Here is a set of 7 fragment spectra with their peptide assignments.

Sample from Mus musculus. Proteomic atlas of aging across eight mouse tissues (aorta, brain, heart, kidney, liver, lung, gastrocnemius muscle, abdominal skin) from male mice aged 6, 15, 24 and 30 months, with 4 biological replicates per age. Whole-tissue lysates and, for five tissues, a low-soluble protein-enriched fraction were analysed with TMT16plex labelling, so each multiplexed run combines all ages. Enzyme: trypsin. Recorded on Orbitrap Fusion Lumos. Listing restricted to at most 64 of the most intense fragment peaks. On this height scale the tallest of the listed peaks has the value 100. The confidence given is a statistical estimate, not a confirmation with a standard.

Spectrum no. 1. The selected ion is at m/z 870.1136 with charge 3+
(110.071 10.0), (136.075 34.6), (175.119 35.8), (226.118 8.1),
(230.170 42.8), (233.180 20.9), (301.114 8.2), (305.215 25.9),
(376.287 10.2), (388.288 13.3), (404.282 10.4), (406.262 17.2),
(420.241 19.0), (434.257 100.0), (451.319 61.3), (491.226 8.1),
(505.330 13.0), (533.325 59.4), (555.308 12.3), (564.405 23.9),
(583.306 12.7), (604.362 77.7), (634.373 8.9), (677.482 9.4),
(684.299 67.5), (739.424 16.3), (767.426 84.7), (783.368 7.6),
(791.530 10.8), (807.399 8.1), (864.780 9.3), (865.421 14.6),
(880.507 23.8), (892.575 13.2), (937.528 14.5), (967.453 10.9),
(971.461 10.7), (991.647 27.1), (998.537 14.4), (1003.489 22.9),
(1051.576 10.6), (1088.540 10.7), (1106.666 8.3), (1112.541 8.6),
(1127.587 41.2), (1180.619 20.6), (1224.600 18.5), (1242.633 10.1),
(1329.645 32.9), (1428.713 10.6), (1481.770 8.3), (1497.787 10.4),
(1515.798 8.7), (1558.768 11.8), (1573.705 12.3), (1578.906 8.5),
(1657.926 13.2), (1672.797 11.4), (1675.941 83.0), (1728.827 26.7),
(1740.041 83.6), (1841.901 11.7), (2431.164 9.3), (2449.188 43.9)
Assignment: [+304.2071]-EVAYLGNEVSDEEC[+45.9877]LK[+304.2071]R [probable]
Protein's organism: Mus musculus
Peaks accounted for: 136.075 is Y immonium, 175.119 is y1, 301.114 is int GNE, 305.215 is tag ion, 406.262 is a1, 434.257 is b1, 505.330 is a2, 533.325 is b2, 604.362 is b3, 767.426 is b4, 880.507 is b5, 937.528 is b6, 998.537 is y5, 1051.576 is b7, 1127.587 is y6, 1180.619 is b8, 1224.600 is y7-H2O, 1329.645 is y8, 1428.713 is y9, 1728.827 is y12, 1841.901 is y13

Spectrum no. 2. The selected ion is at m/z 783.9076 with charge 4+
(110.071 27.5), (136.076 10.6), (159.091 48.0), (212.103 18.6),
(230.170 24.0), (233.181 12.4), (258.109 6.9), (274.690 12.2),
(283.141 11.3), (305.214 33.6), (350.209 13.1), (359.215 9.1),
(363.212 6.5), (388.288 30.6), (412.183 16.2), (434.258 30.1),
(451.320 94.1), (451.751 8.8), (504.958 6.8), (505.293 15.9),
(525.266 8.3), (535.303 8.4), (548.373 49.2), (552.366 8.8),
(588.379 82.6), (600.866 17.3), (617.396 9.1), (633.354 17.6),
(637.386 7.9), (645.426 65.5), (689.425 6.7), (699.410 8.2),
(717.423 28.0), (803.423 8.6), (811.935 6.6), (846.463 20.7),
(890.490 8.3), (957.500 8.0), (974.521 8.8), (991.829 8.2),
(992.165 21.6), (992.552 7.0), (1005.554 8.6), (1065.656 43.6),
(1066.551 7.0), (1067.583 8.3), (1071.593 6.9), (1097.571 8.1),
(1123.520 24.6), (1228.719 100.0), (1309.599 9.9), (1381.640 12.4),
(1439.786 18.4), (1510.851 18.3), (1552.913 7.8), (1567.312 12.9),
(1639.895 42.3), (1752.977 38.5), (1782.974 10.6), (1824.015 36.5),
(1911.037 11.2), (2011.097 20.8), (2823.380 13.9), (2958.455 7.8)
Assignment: [+304.2071]-EAQK[+304.2071]YPNAELAWC[+45.9877]QEEHK[+304.2071] [probable]
Protein's organism: Mus musculus
Peaks accounted for: 110.071 is H immonium, 136.076 is Y immonium, 159.091 is W immonium, 212.103 is int PN, 258.109 is int QE, 283.141 is int PNA, 305.214 is tag ion, 350.209 is y3-H2O++, 359.215 is y3++, 412.183 is int PNAE, 434.258 is b1, 451.320 is y1, 505.293 is b2, 525.266 is int PNAEL, 588.379 is y2, 633.354 is b3, 699.410 is y3-H2O, 717.423 is y3, 811.935 is b9-NH3++, 846.463 is y4, 957.500 is y5-NH3, 974.521 is y5, 1005.554 is b12++, 1065.656 is b4, 1123.520 is y6, 1228.719 is b5, 1309.599 is y7, 1510.851 is b8, 1639.895 is b9, 1752.977 is b10, 1824.015 is b11

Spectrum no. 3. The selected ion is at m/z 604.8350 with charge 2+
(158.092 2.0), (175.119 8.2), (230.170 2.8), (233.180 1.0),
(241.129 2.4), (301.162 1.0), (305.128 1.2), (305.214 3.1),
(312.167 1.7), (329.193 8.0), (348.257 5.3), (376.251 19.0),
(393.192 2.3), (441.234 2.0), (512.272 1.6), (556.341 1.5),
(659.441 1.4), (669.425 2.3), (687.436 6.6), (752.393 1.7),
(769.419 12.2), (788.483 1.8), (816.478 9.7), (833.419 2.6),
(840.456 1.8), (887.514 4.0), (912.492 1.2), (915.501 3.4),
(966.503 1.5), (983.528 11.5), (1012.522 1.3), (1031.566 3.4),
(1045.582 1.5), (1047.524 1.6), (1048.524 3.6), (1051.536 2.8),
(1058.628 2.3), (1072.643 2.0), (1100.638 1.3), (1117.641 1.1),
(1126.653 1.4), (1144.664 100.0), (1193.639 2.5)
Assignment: [TMTpro]-APTLEAM[Oxidation]R [secure]
Modifications: a TMTpro tag on the N-terminus and oxidation on M7 | Elemental formula: C45[13C]7H90N12[15N]2O16S | Protein's organism: Mus musculus | Residues whose order the peaks leave open: P2-L4
Peaks accounted for: 158.092 is y1-NH3, 175.119 is y1, 305.128 is y2-NH3, 305.214 is tag ion, 329.193 is y3-CH4SO, 348.257 is a1, 376.251 is b1, 393.192 is y3, 441.234 is int PTLE, 512.272 is int PTLEA, 556.341 is b3-H2O, 659.441 is a4, 669.425 is b4-H2O, 687.436 is b4, 769.419 is y7-CH4SO, 788.483 is a5, 816.478 is b5, 833.419 is y7, 887.514 is b6

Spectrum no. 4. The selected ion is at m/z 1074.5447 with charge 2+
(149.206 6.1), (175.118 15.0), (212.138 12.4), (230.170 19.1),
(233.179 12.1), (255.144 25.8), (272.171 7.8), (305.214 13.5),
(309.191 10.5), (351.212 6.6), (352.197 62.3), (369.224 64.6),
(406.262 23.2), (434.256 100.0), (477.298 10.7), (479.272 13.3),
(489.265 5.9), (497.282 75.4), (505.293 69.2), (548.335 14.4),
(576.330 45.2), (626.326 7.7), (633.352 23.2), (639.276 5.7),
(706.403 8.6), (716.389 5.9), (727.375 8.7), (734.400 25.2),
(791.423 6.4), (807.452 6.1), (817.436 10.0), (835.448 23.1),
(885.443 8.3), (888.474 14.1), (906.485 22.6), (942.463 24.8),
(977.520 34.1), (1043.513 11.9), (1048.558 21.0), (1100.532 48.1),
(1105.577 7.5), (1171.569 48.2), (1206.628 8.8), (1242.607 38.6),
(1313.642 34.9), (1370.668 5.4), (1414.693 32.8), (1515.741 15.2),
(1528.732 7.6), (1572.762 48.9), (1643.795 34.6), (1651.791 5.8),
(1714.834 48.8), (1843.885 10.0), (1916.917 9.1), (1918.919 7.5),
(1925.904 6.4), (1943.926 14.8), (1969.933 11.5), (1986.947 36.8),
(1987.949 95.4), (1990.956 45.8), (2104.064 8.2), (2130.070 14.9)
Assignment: [TMTpro]-EAAGTTAAAGTGGTTEQPPR [secure]
Modifications: a TMTpro tag on the N-terminus | Elemental formula: C82[13C]7H147N25[15N]2O34 | Protein's organism: Mus musculus | Residues whose order the peaks leave open: G13-T14
Peaks accounted for: 175.118 is y1, 255.144 is y2-NH3, 272.171 is y2, 305.214 is tag ion, 351.212 is y3-H2O, 352.197 is y3-NH3, 369.224 is y3, 406.262 is a1, 434.256 is b1, 477.298 is a2, 479.272 is y4-H2O, 497.282 is y4, 505.293 is b2, 548.335 is a3, 576.330 is b3, 626.326 is y5, 633.352 is b4, 706.403 is a5, 716.389 is b5-H2O, 727.375 is y6, 734.400 is b5, 807.452 is a6, 817.436 is b6-H2O, 835.448 is b6, 885.443 is y8, 888.474 is b7-H2O, 906.485 is b7, 942.463 is y9, 977.520 is b8, 1043.513 is y10, 1048.558 is b9, 1100.532 is y11, 1105.577 is b10, 1171.569 is y12, 1206.628 is b11, 1242.607 is y13, 1313.642 is y14, 1414.693 is y15, 1515.741 is y16, 1572.762 is y17, 1643.795 is y18, 1714.834 is y19

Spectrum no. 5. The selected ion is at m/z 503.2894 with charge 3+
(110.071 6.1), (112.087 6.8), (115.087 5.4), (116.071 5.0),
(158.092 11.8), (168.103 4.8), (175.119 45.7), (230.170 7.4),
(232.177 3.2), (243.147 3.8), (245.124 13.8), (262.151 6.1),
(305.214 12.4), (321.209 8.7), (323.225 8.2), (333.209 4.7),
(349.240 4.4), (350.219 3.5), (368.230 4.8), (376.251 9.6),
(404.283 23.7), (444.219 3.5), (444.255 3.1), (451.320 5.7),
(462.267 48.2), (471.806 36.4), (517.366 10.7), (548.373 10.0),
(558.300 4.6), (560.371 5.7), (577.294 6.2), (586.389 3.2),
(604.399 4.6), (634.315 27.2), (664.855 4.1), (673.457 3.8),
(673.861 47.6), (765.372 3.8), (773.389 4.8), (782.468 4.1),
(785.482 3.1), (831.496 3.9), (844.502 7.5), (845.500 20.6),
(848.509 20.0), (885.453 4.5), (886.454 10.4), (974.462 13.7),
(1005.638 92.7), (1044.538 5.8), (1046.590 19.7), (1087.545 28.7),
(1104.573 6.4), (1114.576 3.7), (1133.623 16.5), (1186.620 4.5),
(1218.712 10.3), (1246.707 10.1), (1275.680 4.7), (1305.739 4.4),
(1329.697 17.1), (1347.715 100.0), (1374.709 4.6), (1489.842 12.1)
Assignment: [TMTpro]-VLSNRGDSLSR [secure]
Modifications: a TMTpro tag on the N-terminus | Elemental formula: C56[13C]7H111N19[15N]2O21 | Protein's organism: Mus musculus | Residues whose order the peaks leave open: N4-R5
Peaks accounted for: 112.087 is R-NH3 immonium, 158.092 is y1-NH3, 175.119 is y1, 245.124 is y2-NH3, 262.151 is y2, 305.214 is tag ion, 404.283 is b1, 444.219 is y8-NH3++, 444.255 is y4-H2O, 462.267 is y4, 517.366 is b2, 577.294 is y5, 586.389 is b3-H2O, 604.399 is b3, 634.315 is y6, 773.389 is y7-NH3, 886.454 is y8-H2O, 974.462 is y9-NH3, 1046.590 is b7, 1087.545 is y10-NH3, 1104.573 is y10, 1133.623 is b8, 1218.712 is a9, 1246.707 is b9

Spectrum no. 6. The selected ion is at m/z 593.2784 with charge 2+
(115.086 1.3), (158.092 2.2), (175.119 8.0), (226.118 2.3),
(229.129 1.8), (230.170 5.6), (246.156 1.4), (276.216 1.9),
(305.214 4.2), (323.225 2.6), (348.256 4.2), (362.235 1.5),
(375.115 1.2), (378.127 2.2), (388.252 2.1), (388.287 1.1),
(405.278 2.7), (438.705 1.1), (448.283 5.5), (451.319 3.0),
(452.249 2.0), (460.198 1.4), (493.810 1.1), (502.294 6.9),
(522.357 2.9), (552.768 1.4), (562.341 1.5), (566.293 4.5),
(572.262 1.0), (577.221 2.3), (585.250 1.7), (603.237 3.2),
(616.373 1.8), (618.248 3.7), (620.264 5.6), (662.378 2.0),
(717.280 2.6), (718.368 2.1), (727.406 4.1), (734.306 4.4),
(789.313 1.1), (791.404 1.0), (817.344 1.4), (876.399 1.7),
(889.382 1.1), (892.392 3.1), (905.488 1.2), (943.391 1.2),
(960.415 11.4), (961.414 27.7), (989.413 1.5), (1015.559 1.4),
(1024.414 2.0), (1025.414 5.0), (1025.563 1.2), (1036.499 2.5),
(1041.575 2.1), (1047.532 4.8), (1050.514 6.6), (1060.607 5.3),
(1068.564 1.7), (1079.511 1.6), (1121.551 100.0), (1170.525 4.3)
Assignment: [+304.2071]-M[+15.9949]NPQC[+45.9877]AR [probable]
Protein's organism: Mus musculus
Peaks accounted for: 158.092 is y1-NH3, 175.119 is y1, 229.129 is y2-NH3, 246.156 is y2, 305.214 is tag ion, 378.127 is y3-NH3, 452.249 is b1, 502.294 is b2-CH4SO, 566.293 is b2, 603.237 is y5-NH3, 620.264 is y5, 717.280 is y6-NH3, 727.406 is b4-CH4SO, 734.306 is y6, 791.404 is b4, 876.399 is b5-CH4SO

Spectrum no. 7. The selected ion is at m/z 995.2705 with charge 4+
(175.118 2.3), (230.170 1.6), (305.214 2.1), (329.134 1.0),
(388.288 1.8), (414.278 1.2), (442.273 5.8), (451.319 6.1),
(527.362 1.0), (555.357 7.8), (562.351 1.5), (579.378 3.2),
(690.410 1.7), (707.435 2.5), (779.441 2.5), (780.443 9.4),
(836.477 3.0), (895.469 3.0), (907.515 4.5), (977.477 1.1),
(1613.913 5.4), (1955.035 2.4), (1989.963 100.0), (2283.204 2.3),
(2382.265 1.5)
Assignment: [TMTpro]-HLPEPESSK[TMTpro]PEDLSQVVDDNM[Oxidation]VAEQQK[TMTpro] [probable]
Modifications: a TMTpro tag on the N-terminus, a TMTpro tag on K9, oxidation on M21 and a TMTpro tag on K27 | Elemental formula: C152[13C]21H280N38[15N]6O59S | Protein's organism: Mus musculus | Residues whose order the peaks leave open: P3-K9, P10-D12, L13-Q15, V17-V22
Peaks accounted for: 305.214 is tag ion, 414.278 is a1, 442.273 is b1, 451.319 is y1, 527.362 is a2, 555.357 is b2, 562.351 is y2-NH3, 579.378 is y2, 690.410 is y3-NH3, 707.435 is y3, 836.477 is y4, 907.515 is y5, 1613.913 is b9, 1955.035 is b12, 2283.204 is b15, 2382.265 is b16